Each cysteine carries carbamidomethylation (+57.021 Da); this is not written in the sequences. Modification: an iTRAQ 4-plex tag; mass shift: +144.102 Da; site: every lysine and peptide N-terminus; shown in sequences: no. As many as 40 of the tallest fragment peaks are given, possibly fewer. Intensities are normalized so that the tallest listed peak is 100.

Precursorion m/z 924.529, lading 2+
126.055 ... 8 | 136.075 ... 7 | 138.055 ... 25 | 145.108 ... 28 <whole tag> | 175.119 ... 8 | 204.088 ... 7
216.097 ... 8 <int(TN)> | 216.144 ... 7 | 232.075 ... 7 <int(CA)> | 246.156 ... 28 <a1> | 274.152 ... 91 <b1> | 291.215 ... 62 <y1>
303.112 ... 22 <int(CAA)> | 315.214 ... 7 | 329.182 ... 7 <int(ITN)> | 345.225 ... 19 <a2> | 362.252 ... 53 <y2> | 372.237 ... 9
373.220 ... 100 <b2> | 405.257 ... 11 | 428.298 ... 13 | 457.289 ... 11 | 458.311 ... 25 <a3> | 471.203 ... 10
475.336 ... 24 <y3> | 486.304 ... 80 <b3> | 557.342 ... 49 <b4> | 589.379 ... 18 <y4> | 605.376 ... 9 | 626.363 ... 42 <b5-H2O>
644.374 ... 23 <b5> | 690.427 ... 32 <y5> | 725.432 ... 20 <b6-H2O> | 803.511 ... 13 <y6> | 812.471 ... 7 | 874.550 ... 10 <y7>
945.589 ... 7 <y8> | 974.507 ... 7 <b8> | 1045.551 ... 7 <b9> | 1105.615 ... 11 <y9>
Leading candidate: EVLASVCAAITNIAK - 0.99
Molecular formula: C75[13C]6H142N20[15N]2O24S; Intensity explained: 85%; Cleavages seen: 14 of 14; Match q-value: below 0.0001; From protein: Outer dynein arm-docking complex subunit 2 (Odad2, B2RY50); Protein positions: 889-903; Organism: Mus musculus; Neutral mass: 1847.043 Da

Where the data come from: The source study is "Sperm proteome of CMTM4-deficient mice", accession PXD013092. Species sampled: Mus musculus. Experimental condition: material: sperm; itraq mix: Cmtm4 knockout and wild type. Protease used: trypsin. Measurements were performed with Q Exactive as the instrument.